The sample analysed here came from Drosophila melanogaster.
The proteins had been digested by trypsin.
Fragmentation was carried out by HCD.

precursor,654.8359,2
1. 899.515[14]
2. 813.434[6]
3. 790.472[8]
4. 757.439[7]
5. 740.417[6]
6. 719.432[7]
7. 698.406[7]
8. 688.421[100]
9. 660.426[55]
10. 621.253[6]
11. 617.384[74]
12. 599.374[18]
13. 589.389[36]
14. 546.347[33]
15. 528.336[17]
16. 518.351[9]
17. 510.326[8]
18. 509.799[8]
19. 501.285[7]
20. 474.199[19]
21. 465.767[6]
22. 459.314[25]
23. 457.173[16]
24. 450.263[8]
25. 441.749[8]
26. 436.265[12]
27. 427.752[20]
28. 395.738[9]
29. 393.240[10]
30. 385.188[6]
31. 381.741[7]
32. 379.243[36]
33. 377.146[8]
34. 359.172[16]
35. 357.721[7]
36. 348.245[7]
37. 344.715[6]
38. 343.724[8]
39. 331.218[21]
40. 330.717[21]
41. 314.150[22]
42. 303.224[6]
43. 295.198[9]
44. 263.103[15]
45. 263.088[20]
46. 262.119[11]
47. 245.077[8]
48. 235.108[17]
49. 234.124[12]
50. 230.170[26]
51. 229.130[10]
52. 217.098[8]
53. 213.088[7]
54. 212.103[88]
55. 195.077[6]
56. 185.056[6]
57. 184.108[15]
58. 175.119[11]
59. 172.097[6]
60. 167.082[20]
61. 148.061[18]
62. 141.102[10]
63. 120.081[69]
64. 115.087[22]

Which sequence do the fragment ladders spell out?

In neutral form, the 2+ precursor at m/z 654.8359 has a mass of 1307.657 Da.

Reading from the C-terminal end, the y series starts at water plus a proton (19.018):
y1 148.061: +129.043 = E
y2 263.088: +115.027 = D
y? 621.253: +358.165 = residues not identified by this step
Last y ion to MH+: 687.41 = residues not identified by this step

Starting from a proton (1.007), the b series reads from the N-terminus:
b2 459.314: +458.307 = perhaps K(+229.16) + T (order unknown)
b3 546.347: +87.033 = S
b4 617.384: +71.037 = A
b5 688.421: +71.037 = A
b7 899.515: +211.094 = perhaps N + P (order unknown)
From the final b ion to the full peptide (MH+, water subtracted): 391.14 = residues not identified by this step

b 899.515 plus y 263.088 differs from the neutral mass plus two protons by 147.07 = F

Together the steps give [458.307]SAA[211.094]FDE, with each open stretch written as its mass.

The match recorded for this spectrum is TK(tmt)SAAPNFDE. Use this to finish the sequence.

458.307 Da is TK(tmt), whose residues add up to 458.306.
211.094 Da is PN, whose residues add up to 211.096.
Whole peptide: calculated 1307.656 Da, measured 1307.657.

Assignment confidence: 99%
Peak identities:
148.061,y_1
263.088,y_2
621.253,y_5
459.314,b_2
546.347,b_3
617.384,b_4
688.421,b_5
344.715,b_5 2+
393.240,b_6 2+
899.515,b_7
450.263,b_7 2+
245.077,y_2-H2O
528.336,b_3-H2O
599.374,b_4-H2O
441.749,b_7-NH3 2+
518.351,a_3
589.389,a_4
660.426,a_5
359.172,internal PNF
377.146,internal NFD
474.199,internal PNFD
120.081,imm. F
230.170,intact tag